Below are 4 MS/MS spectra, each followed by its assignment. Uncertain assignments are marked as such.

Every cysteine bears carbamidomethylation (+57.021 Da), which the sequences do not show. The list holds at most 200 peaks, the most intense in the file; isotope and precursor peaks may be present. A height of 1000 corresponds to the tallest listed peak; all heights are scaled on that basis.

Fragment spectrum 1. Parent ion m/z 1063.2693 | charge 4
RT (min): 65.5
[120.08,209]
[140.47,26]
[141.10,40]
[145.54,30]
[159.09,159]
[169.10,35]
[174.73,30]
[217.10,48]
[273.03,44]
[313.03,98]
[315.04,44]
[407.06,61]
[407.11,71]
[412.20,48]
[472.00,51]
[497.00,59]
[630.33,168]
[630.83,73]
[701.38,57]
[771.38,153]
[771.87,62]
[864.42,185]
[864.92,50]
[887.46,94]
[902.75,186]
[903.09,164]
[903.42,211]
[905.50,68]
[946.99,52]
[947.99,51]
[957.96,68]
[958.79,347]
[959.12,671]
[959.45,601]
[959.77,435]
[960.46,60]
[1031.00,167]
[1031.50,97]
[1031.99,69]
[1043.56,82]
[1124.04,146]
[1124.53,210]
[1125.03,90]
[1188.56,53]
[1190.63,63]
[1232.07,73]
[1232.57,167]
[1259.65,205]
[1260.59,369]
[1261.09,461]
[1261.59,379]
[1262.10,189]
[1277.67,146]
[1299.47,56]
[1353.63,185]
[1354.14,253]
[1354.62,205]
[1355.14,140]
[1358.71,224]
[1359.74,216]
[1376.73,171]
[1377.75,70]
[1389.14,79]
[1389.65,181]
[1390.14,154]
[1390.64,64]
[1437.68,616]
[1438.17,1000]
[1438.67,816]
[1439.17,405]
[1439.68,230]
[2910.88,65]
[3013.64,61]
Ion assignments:
771.38	y12^2+
864.42	y13^2+
1031.00	y15^2+
1124.04	y16^2+
1188.56	y17^2+
1232.07	y18^2+
1260.59	y19^2+
1353.63	y20^2+
902.75	y20^3+
1389.14	y21^2+
1437.68	y22^2+
958.79	y22^3+
701.38	b6
887.46	b7
1043.56	b9
1190.63	b10
1277.67	b11
1376.73	b12
1259.65	b11-18
630.33	b11-18^2+
1358.71	b12-18
141.10	int PA-28
169.10	int PA
412.20	int PAWG
120.08	F immonium
159.09	W immonium
630.83	b11-18^2+ isotope
864.92	y13^2+ isotope
903.09	y20^3+ isotope
903.42	y20^3+ 2nd isotope
959.12	y22^3+ isotope
1031.50	y15^2+ isotope
1124.53	y16^2+ isotope
1125.03	y16^2+ 2nd isotope
1232.57	y18^2+ isotope
1261.09	y19^2+ isotope
1261.59	y19^2+ 2nd isotope
1354.14	y20^2+ isotope
1389.65	y21^2+ isotope
1390.14	y21^2+ 2nd isotope
1390.64	y21^2+ 3rd isotope
1438.17	y22^2+ isotope
1438.67	y22^2+ 2nd isotope
1439.17	y22^2+ 3rd isotope
Candidate peptides:
1) FGVFIHWGVFSVPAWGSEWFWWHWQGEGRPQYQR	high
Share of listed intensity explained: 75% | Bonds covered: 15 of 33 | From protein: Tissue alpha-L-fucosidase (FUCA1, P04066) | Order not fixed by the main ion series: F1-H6, G8-V9, F20-W21, H23-R34

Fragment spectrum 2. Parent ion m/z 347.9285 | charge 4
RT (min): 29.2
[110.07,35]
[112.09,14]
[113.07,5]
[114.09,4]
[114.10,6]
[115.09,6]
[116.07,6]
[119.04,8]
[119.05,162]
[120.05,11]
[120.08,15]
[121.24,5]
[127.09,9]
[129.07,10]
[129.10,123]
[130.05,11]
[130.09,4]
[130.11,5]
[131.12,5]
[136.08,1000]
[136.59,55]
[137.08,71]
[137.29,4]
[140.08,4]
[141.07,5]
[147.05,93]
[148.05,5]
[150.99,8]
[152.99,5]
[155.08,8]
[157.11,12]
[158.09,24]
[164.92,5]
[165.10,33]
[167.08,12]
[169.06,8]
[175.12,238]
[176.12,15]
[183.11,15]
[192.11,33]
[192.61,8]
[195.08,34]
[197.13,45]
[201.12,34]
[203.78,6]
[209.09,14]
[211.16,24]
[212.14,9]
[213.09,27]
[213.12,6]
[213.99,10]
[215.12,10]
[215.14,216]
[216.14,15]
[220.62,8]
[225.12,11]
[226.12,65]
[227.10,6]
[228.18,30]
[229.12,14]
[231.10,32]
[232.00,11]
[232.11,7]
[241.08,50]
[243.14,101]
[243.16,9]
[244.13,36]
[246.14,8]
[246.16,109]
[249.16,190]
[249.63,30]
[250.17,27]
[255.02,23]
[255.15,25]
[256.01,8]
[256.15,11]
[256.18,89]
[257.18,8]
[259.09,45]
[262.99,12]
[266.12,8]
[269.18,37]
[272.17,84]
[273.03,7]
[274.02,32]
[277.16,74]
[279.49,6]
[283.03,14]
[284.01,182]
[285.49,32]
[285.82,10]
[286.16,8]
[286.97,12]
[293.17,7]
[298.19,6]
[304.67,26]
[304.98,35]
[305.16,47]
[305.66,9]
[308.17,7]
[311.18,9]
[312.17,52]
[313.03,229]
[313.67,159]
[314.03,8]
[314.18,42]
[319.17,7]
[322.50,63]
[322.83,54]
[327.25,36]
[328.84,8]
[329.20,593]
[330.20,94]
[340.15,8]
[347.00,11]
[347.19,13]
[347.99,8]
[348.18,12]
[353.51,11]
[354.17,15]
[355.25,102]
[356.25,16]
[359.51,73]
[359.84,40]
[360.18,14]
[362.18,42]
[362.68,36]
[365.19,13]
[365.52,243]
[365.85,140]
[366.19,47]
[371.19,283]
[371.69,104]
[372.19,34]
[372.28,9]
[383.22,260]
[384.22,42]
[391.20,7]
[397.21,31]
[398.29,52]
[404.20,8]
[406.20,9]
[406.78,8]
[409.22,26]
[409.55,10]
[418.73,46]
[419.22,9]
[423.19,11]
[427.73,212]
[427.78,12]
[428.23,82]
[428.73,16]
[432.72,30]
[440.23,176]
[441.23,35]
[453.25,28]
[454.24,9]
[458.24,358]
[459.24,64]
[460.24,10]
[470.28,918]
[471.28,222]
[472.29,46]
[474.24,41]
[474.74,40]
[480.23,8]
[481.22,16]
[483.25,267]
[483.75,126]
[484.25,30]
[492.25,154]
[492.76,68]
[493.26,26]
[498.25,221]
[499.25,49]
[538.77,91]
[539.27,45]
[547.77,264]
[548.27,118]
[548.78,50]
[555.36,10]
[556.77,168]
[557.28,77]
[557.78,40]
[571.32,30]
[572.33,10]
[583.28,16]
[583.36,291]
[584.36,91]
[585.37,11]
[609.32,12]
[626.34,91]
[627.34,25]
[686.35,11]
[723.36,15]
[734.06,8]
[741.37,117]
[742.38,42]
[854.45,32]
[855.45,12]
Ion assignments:
175.12	y1
246.16	y2
383.22	y3
192.11	y3^2+
498.25	y4
249.63	y4^2+
626.34	y5
313.67	y5^2+
741.37	y6
371.19	y6^2+
854.45	y7
427.73	y7^2+
285.49	y7^3+
492.25	y8^2+
556.77	y9^2+
409.22	y10^3+
277.16	b2
406.20	b3
157.11	y1-18
158.09	y1-17
481.22	y4-17
609.32	y5-17
304.67	y5-18^2+
305.16	y5-17^2+
723.36	y6-18
362.18	y6-18^2+
418.73	y7-18^2+
419.22	y7-17^2+
483.25	y8-18^2+
547.77	y9-18^2+
249.16	a2
201.12	int LD-28
215.14	int LQ[Deamidated]-28
229.12	int LD
231.10	int Q[Deamidated]E-28
241.08	int Q[Deamidated]E-18
243.14	int LQ[Deamidated]
244.13	int DK
259.09	int Q[Deamidated]E
110.07	H immonium
112.09	R-17 immonium
136.08	Y immonium
137.08	Y immonium isotope
176.12	y1 isotope
192.61	y3^2+ isotope
216.14	int LQ[Deamidated]-28 isotope
250.17	a2 isotope
285.82	y7^3+ isotope
305.66	y5-17^2+ isotope
314.18	y5^2+ isotope
371.69	y6^2+ isotope
372.19	y6^2+ 2nd isotope
384.22	y3 isotope
409.55	y10^3+ isotope
428.23	y7^2+ isotope
428.73	y7^2+ 2nd isotope
483.75	y8-18^2+ isotope
484.25	y8-18^2+ 2nd isotope
492.76	y8^2+ isotope
493.26	y8^2+ 2nd isotope
499.25	y4 isotope
548.27	y9-18^2+ isotope
548.78	y9-18^2+ 2nd isotope
557.28	y9^2+ isotope
557.78	y9^2+ 2nd isotope
627.34	y5 isotope
742.38	y6 isotope
855.45	y7 isotope
Candidate peptides:
1) YLQ[Deamidated]ELDKDHAR	very high
Share of listed intensity explained: 49% | Bonds covered: 10 of 10 | Order not fixed by the main ion series: none

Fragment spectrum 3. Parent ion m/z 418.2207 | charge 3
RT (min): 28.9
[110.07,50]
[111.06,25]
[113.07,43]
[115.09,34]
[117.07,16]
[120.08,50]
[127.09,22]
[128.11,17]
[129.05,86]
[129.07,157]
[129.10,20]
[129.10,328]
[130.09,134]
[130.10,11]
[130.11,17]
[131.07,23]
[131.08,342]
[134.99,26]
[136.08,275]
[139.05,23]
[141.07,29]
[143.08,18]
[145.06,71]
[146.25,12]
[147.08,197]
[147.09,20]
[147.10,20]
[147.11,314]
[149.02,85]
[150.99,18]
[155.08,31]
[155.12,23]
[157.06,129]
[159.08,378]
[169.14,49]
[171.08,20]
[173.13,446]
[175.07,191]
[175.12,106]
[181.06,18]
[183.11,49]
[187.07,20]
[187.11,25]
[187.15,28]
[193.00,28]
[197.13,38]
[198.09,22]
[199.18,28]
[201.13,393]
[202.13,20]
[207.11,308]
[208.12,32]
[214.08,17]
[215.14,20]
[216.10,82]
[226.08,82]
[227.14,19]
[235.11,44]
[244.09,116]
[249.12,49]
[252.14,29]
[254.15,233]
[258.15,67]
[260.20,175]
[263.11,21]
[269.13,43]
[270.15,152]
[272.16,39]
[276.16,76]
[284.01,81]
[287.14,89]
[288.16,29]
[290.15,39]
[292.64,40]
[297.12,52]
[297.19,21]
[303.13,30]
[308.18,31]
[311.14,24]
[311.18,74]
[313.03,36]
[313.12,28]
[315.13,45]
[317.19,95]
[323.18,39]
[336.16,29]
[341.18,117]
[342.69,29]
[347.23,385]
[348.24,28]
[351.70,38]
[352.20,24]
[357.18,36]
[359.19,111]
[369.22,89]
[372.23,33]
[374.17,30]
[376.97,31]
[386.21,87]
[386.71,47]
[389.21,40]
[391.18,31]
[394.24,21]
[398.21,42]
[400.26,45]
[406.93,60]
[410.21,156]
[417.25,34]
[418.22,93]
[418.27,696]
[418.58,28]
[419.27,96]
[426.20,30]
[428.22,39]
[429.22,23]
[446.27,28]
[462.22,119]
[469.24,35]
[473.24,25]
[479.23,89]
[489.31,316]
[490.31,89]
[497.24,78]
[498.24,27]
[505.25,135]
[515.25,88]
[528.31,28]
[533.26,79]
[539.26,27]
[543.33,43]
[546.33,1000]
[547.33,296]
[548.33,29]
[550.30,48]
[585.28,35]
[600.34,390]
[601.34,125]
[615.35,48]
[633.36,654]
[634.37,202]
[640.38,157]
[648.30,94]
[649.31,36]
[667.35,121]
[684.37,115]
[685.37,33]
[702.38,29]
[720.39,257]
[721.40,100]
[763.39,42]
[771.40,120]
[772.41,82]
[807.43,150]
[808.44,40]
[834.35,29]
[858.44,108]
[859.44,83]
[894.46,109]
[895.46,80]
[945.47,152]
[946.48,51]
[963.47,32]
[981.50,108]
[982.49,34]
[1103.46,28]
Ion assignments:
147.11	y1
260.20	y2
347.23	y3
489.31	y5
546.33	y6
633.36	y7
317.19	y7^2+
720.39	y8
807.43	y9
894.46	y10
981.50	y11
159.08	b2
272.16	b3
359.19	b4
533.26	b6
129.10	y1-18
130.09	y1-17
400.26	y4-18
201.13	y4-17^2+
528.31	y6-18
615.35	y7-18
308.18	y7-18^2+
702.38	y8-18
351.70	y8-18^2+
141.07	b2-18
254.15	b3-18
341.18	b4-18
428.22	b5-18
515.25	b6-18
131.08	a2
418.22	precursor^3+
115.09	int AA-28
117.07	int SG-28
129.07	int GA
143.08	int AA
145.06	int SG
147.08	int SS-28
157.06	int SS-18
175.07	int SS
198.09	int SGA-18
216.10	int SGA
270.15	int SLS-18
287.14	int SGAA
288.16	int SLS
303.13	int SSGA
130.11	y1-18 isotope
348.24	y3 isotope
352.20	y8-18^2+ isotope
429.22	b5-18 isotope
490.31	y5 isotope
547.33	y6 isotope
548.33	y6 2nd isotope
634.37	y7 isotope
721.40	y8 isotope
808.44	y9 isotope
895.46	y10 isotope
982.49	y11 isotope
Candidate peptides:
1) ASLSSSSSGAASLK	very high
Share of listed intensity explained: 53% | Bonds covered: 11 of 13 | From protein: Serine/threonine-protein kinase Nek10 (NEK10, Q6ZWH5) | Order not fixed by the main ion series: A1-S2

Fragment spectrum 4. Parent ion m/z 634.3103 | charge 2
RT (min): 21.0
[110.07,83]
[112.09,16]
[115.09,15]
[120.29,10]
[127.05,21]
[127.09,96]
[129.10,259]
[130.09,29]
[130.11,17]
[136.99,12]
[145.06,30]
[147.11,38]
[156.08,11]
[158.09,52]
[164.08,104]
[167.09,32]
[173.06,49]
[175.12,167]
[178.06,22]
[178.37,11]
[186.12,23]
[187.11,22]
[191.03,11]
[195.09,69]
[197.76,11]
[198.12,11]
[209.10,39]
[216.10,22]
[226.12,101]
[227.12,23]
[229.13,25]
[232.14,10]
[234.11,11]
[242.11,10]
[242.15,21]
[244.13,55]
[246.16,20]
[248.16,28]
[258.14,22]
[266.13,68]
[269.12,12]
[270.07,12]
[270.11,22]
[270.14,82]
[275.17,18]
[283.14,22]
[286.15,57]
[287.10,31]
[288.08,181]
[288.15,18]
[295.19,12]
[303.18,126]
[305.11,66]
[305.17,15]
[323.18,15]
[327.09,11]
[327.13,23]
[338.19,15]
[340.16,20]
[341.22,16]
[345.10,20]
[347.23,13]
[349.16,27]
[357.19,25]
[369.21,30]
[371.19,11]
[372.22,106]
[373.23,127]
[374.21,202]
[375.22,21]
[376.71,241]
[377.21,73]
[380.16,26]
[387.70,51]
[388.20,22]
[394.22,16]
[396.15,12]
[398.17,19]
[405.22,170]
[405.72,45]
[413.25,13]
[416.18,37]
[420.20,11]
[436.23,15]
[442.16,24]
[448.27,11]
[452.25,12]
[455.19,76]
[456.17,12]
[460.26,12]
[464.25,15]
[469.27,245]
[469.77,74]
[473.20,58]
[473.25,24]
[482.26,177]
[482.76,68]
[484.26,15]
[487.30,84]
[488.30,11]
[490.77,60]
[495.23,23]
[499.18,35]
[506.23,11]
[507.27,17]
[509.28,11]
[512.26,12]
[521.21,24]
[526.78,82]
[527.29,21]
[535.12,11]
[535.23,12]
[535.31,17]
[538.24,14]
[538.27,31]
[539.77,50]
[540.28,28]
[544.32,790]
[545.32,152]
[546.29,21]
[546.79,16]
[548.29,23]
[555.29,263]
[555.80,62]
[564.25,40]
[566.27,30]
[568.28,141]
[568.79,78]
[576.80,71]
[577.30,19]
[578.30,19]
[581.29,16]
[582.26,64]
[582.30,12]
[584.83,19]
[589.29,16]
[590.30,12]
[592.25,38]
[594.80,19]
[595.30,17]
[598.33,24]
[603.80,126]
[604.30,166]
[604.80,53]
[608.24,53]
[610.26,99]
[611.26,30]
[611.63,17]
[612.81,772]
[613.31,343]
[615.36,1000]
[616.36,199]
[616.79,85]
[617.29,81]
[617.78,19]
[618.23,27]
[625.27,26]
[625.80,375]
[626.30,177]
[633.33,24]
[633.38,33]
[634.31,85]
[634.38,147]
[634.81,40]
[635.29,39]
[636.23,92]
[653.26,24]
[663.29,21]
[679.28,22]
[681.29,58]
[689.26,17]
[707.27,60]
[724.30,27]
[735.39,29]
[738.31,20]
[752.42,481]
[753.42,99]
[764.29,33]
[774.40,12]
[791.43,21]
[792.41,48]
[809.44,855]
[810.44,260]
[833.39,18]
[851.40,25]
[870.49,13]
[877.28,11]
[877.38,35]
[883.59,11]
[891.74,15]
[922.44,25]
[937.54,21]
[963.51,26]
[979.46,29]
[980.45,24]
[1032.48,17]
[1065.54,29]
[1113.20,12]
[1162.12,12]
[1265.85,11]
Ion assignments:
175.12	y1
246.16	y2
303.18	y3
374.21	y4
487.30	y5
544.32	y6
615.36	y7
752.42	y8
376.71	y8^2+
809.44	y9
405.22	y9^2+
937.54	y10
469.27	y10^2+
526.78	y11^2+
555.29	y12^2+
653.26	b6
724.30	b7
158.09	y1-17
229.13	y2-17
286.15	y3-17
357.19	y4-17
598.33	y7-17
735.39	y8-17
792.41	y9-17
546.29	y12-18^2+
442.16	b4-17
499.18	b5-17
636.23	b6-17
707.27	b7-17
764.29	b8-17
877.38	b9-17
625.27	a6
625.80	precursor-17^2+
634.31	precursor^2+
145.06	int GD-28
167.09	int GH-28
173.06	int GD
186.12	int KG
195.09	int GH
209.10	int HA
242.15	int AGL
244.13	int DK
266.13	int GHA
323.18	int KGH
394.22	int KGHA
110.07	H immonium
112.09	R-17 immonium
375.22	y4 isotope
377.21	y8^2+ isotope
405.72	y9^2+ isotope
469.77	y10^2+ isotope
488.30	y5 isotope
527.29	y11^2+ isotope
545.32	y6 isotope
546.79	y12-18^2+ isotope
555.80	y12^2+ isotope
616.36	y7 isotope
626.30	precursor-17^2+ isotope
634.81	precursor^2+ isotope
753.42	y8 isotope
810.44	y9 isotope
Candidate peptides:
1) [Carbamyl]-N[Deamidated]GDKGHAGLAGAR	moderate
2) N[Deamidated]GDK[Carbamyl]GHAGLAGAR	very low
Same sequence; the site is what is uncertain.
From protein: Collagen alpha-2(I) chain (COL1A2, P08123)

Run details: Sample source (organism): Homo sapiens. Proteolysis: trypsin. Fragmented by HCD.